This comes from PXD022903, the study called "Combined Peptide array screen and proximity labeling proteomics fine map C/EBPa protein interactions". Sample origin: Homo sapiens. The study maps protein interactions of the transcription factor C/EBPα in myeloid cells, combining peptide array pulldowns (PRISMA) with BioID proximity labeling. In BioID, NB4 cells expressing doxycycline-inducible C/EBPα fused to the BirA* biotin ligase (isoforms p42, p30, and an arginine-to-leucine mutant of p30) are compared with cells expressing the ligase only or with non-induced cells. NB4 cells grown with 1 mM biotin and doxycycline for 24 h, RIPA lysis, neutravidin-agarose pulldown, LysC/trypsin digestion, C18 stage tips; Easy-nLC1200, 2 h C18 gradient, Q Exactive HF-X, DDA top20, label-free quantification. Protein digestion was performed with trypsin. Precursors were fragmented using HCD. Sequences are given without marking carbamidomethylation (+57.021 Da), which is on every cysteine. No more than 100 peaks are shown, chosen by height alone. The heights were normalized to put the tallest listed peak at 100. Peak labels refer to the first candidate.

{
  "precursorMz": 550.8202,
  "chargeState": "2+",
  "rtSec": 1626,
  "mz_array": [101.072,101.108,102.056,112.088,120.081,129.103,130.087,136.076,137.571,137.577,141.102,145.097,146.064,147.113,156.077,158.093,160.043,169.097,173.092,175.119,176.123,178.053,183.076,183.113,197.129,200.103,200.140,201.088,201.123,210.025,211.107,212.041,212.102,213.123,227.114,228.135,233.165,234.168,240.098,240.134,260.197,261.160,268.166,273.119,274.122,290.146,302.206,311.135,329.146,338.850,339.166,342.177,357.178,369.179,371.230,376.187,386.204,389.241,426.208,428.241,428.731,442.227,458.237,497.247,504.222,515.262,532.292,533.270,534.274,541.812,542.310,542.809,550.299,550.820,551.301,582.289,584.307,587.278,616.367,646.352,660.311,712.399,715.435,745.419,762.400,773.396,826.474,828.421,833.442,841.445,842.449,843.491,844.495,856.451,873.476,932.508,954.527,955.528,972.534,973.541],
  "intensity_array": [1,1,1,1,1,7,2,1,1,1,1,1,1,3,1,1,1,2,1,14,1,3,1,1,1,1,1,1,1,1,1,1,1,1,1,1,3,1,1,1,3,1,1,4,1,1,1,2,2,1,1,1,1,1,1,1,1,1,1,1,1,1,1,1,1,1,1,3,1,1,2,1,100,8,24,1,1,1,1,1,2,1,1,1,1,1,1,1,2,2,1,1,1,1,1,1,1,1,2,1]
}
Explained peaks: 147.113 (y1); 260.197 (y2); 389.241 (y3); 616.367 (y5); 715.435 (y6); 843.491 (y7); 972.534 (y8); 386.204 (b3); 712.399 (b6); 841.445 (b7); 954.527 (b8); 129.103 (y1-H2O); 130.087 (y1-NH3); 371.230 (y3-H2O); 826.474 (y7-NH3); 240.134 (b2-H2O); 369.179 (b3-NH3); 582.289 (b5-NH3); 101.108 (a1); 541.812 (precursor-H2O²⁺); 542.310 (precursor-NH3²⁺); 550.820 (precursor²⁺); 339.166 (internal-EQV-H2O); 342.177 (internal-QVN); 357.178 (internal-EQV); 101.072 (imm(Q)); 102.056 (imm(E)); 542.809 (precursor-NH3²⁺ isotope); 842.449 (b7 isotope); 844.495 (y7 isotope); 955.528 (b8 isotope); 973.541 (y8 isotope)
Candidates, best first:
  KEQVNIELK, probability 0.99
Mods: none
Chemical formula: C48H85N13O16
Theoretical neutral mass: 1099.6237 Da
Bonds covered: 7 of 8
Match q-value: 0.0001
From protein: Nuclear receptor coactivator 6 (NCOA6, Q14686)
Residues: 1434-1442
Species: Homo sapiens